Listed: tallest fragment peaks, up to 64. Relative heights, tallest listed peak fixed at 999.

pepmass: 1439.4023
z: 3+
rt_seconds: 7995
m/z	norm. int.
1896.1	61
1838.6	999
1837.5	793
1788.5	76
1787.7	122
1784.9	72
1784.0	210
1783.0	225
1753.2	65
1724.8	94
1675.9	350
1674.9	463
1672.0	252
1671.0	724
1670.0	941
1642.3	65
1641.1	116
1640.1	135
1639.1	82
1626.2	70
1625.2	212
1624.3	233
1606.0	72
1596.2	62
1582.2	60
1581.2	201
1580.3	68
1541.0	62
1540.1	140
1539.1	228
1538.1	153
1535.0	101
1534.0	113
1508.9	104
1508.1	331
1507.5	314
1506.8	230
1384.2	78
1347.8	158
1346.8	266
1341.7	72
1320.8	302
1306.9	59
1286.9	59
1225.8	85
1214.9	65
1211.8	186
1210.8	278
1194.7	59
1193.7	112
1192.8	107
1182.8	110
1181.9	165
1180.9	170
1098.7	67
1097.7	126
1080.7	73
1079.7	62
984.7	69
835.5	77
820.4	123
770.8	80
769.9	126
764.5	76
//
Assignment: unknown

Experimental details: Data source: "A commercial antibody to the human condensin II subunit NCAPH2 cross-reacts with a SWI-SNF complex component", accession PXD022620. Source organism: Homo sapiens. Proteolysis was carried out with trypsin. The data were collected using CID fragmentation. Fragment masses are of low resolution, good to about 0.5 m/z.